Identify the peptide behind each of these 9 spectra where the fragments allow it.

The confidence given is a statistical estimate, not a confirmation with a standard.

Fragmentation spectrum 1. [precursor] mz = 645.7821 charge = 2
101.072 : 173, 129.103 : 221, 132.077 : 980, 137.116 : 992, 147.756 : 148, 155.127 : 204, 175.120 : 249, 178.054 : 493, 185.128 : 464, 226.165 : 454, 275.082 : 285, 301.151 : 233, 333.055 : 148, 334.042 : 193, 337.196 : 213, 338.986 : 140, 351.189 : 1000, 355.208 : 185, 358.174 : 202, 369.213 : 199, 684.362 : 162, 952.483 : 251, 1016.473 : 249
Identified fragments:
101.072,Q immonium
137.116,y1-H2O
155.127,y1
226.165,y2
275.082,b2
337.196,y3-H2O
355.208,y3
684.362,y6
952.483,y9-CH4SO
1016.473,y9
Leading candidate: NC(+57.02)GQM(+15.99)SEIEAK(+8.01)
Conf.: 99%
Runners-up: n/a

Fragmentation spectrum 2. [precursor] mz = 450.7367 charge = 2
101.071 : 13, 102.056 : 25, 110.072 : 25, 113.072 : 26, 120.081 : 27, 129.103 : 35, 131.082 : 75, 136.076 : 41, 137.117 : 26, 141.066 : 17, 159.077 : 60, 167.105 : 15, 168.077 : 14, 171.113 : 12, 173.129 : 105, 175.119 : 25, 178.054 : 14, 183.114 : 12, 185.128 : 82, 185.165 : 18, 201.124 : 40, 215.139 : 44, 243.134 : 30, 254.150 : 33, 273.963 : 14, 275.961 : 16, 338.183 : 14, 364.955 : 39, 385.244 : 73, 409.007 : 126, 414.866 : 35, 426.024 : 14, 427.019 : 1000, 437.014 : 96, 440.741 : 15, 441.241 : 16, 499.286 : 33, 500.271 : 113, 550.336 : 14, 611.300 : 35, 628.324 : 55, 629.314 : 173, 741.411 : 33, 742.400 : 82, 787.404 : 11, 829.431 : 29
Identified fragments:
102.056,E immonium
173.129,a2
183.114,b2-H2O
185.128,y1
201.124,b2
254.150,b3-H2O
500.271,y4
611.300,y5-H2O
629.314,y5
Leading candidate: TVAESDIR(+10.01)
Conf.: 98%
Runners-up: n/a

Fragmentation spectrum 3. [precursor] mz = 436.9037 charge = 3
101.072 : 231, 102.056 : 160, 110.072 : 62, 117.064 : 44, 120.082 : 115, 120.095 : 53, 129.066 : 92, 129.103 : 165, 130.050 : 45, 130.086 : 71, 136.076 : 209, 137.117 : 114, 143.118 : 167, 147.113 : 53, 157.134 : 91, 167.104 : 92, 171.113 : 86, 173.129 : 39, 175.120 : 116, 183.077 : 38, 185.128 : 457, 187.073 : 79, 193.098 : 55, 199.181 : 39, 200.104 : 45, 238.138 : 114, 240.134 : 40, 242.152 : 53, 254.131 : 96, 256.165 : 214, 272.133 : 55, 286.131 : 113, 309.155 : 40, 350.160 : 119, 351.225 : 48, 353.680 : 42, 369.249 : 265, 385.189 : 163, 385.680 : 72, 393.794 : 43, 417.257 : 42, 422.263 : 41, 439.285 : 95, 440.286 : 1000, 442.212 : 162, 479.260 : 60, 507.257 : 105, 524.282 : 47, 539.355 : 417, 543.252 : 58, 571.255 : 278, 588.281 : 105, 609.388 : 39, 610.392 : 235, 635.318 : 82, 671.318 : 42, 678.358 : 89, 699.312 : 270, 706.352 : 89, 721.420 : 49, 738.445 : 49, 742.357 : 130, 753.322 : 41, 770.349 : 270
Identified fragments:
101.072,Q immonium
102.056,E immonium
143.118,internal AV-CO
171.113,internal AV
185.128,y1
187.073,internal GE
193.098,b3(2+)
200.104,internal QA
242.152,internal AVA
256.165,y2
286.131,b5(2+)
350.160,b6(2+)
369.249,y3
385.189,b3
385.680,b7(2+)
440.286,y4
442.212,b4
507.257,b5-CH4SO
539.355,y5
571.255,b5
610.392,y6
635.318,b6-CH4SO
671.318,a6
699.312,b6
706.352,b7-CH4SO
721.420,y7-NH3
738.445,y7
742.357,a7
753.322,b7-NH3
770.349,b7
Leading candidate: R(+10.01)AM(+15.99)GEQAVALAR(+10.01)
Conf.: 99%
Runners-up: n/a

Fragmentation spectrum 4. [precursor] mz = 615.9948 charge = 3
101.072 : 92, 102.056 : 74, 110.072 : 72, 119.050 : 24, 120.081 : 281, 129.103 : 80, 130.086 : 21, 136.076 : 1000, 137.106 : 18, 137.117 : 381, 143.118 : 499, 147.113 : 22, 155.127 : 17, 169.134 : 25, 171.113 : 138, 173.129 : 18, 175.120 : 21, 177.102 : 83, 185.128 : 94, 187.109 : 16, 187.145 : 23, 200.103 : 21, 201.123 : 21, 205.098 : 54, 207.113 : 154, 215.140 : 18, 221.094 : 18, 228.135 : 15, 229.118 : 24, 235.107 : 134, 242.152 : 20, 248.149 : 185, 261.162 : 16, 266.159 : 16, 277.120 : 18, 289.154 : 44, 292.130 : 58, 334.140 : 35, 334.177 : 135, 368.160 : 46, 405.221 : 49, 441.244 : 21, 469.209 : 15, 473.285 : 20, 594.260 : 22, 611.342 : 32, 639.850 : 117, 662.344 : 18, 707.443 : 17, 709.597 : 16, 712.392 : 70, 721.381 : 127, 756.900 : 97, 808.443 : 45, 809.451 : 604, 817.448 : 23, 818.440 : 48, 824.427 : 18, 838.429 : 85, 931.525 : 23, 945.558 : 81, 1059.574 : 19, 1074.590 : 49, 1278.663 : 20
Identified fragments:
101.072,Q immonium
102.056,E immonium
120.081,F immonium
136.076,Y immonium
143.118,a2
171.113,b2
177.102,internal GF-CO
185.128,y1
205.098,internal GF
207.113,internal YA-CO
221.094,internal YG
235.107,internal YA
242.152,internal IQ
248.149,internal EK(+8.01)-H2O
266.159,internal EK(+8.01)
277.120,internal FE
292.130,internal AYG
334.140,internal GFE
334.177,b3
368.160,internal YGF
441.244,y3
473.285,y8(2+)
611.342,y10(2+)
639.850,y11(2+)
712.392,y6
721.381,y12(2+)
756.900,y13(2+)
809.451,y7
838.429,y14(2+)
945.558,y8
1074.590,y9
Leading candidate: GIYAYGFEK(+8.01)PSAIQQR(+10.01)
Conf.: 99%
Runners-up: n/a

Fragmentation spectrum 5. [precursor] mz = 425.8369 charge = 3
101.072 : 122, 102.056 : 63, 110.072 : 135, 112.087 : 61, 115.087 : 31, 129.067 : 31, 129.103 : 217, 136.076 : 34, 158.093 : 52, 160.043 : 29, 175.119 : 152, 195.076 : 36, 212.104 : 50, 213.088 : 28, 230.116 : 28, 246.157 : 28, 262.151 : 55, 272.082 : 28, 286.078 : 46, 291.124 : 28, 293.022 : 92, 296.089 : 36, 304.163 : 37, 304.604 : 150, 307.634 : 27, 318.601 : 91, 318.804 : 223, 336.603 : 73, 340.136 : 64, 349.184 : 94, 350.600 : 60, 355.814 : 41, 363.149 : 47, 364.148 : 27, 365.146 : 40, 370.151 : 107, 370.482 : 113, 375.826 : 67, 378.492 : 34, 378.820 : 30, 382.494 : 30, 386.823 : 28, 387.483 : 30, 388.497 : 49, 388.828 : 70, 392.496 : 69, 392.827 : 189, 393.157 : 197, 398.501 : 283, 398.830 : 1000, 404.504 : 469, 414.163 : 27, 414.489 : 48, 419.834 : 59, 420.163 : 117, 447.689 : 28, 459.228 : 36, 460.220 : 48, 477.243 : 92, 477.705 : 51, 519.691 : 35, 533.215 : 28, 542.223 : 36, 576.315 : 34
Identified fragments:
101.072,a1
102.056,E immonium
112.087,R-NH3 immonium
158.093,y1-NH3
175.119,y1
230.116,a2
262.151,y2
291.124,y7(3+)
340.136,y8(3+)
349.184,y3
363.149,y6-H2O(2+)
404.504,precursor-CH4SO(3+)
419.834,precursor-H2O(3+)
420.163,precursor-NH3(3+)
459.228,y4-H2O
460.220,y4-NH3
477.243,y4
576.315,y5
Leading candidate: QEM(+15.99)QEVQSSR with a calcium ion in place of two protons (+37.947 Da) (unlocalised)
Conf.: 65%
Runners-up: n/a

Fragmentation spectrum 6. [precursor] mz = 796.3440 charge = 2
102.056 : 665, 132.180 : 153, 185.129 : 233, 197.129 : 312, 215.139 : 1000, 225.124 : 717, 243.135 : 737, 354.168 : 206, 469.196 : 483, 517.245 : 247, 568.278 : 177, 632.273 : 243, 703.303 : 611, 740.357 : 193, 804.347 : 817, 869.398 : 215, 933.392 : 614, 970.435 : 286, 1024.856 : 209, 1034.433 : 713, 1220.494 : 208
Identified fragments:
102.056,a1
185.129,y1
215.139,a2
225.124,b2-H2O
243.135,b2
354.168,b3-H2O
469.196,b4-H2O
517.245,y4
632.273,y5
703.303,y6
740.357,y7-CH4SO
804.347,y7
869.398,y8-CH4SO
933.392,y8
970.435,y9-CH4SO
1034.433,y9
1220.494,y11
Leading candidate: ELEDATETADAM(+15.99)NR(+10.01)
Conf.: 99%
Runners-up: n/a

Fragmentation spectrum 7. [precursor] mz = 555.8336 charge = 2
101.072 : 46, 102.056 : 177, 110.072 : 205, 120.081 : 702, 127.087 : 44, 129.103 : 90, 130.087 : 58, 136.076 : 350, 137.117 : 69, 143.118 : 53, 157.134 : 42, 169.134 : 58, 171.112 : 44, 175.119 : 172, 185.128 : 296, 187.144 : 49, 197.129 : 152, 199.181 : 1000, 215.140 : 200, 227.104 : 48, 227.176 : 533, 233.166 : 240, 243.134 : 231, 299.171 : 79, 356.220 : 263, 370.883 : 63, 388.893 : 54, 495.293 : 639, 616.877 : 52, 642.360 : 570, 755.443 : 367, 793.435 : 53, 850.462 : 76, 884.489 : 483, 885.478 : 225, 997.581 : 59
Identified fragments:
102.056,E immonium
120.081,F immonium
169.134,internal PV-CO
185.128,y1
197.129,internal PV
199.181,a2
215.140,internal LE-CO
227.176,b2
243.134,internal LE
299.171,y2
356.220,b3
495.293,y4
642.360,y5
755.443,y6
884.489,y7
997.581,y8
Leading candidate: LLELFPVNR(+10.01)
Conf.: 99%
Runners-up: n/a

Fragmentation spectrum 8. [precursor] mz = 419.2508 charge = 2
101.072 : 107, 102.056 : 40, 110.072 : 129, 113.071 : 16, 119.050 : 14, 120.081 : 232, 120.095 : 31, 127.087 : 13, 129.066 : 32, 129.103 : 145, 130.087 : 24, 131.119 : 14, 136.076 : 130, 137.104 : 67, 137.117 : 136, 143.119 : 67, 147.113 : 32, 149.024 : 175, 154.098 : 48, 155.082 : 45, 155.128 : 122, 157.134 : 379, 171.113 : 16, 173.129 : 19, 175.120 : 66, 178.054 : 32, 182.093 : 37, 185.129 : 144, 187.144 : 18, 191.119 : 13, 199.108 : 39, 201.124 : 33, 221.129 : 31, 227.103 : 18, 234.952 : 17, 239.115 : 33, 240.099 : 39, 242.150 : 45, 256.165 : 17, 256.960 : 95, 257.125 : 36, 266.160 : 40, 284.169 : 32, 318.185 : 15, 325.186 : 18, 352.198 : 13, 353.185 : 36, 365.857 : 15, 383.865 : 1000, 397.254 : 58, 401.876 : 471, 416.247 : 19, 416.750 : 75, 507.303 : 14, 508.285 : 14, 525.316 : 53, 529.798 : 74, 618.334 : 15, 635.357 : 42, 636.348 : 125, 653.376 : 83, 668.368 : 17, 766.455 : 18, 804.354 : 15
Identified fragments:
101.072,Q immonium
102.056,E immonium
137.117,y1-H2O
155.128,y1
157.134,a2
185.129,b2
266.160,y2-H2O
284.169,y2
318.185,y5-H2O(2+)
397.254,y3
507.303,y4-H2O
508.285,y4-NH3
525.316,y4
635.357,y5-H2O
636.348,y5-NH3
653.376,y5
766.455,y6
Leading candidate: ALQQLEK(+8.01)
Conf.: 99%
Runners-up: n/a

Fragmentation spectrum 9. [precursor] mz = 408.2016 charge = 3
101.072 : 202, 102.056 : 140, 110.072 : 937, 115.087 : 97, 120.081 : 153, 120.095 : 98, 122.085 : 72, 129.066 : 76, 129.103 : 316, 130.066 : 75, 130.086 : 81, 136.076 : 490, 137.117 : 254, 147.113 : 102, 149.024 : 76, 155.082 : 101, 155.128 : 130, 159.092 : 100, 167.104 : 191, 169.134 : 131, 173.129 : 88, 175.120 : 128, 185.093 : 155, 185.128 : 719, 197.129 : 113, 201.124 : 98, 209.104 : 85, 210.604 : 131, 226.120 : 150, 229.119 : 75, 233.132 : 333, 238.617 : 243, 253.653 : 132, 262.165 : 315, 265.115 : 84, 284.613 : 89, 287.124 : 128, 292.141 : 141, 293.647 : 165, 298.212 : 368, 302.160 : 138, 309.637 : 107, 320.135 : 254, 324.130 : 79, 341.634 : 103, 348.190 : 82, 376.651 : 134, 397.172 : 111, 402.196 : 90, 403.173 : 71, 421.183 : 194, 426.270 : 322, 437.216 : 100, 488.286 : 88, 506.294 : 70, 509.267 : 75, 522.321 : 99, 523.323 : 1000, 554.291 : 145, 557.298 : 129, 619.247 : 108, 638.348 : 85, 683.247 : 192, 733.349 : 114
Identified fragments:
101.072,a1
110.072,H immonium
185.128,y1
209.104,internal AH
210.604,b4-H2O(2+)
226.120,internal PQ
253.653,y4-NH3(2+)
262.165,y4(2+)
284.613,b5-NH3(2+)
298.212,y2
320.135,b3-NH3
341.634,b6-H2O(2+)
402.196,precursor-H2O(3+)
421.183,b4-NH3
426.270,y3
506.294,y4-NH3
523.323,y4
638.348,y5
683.247,b6-NH3
Leading candidate: QAHTM(+15.99)DPQLR(+10.01)
Conf.: 99%
Runners-up: n/a

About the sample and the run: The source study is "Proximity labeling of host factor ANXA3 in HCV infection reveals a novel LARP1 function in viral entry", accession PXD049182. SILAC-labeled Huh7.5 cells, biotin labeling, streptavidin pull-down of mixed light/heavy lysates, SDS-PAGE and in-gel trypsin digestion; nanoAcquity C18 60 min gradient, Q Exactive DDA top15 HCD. Experimental condition: organism: Homo sapiens; hepatitis C virus; strain: Huh7.5; material: cell lysate streptavidin pull-down; extract: biotinylated proteins, streptavidin enrichment, in-gel trypsin digest. The protease here was trypsin. The measurements used Q Exactive as the mass spectrometer and HCD for fragmentation.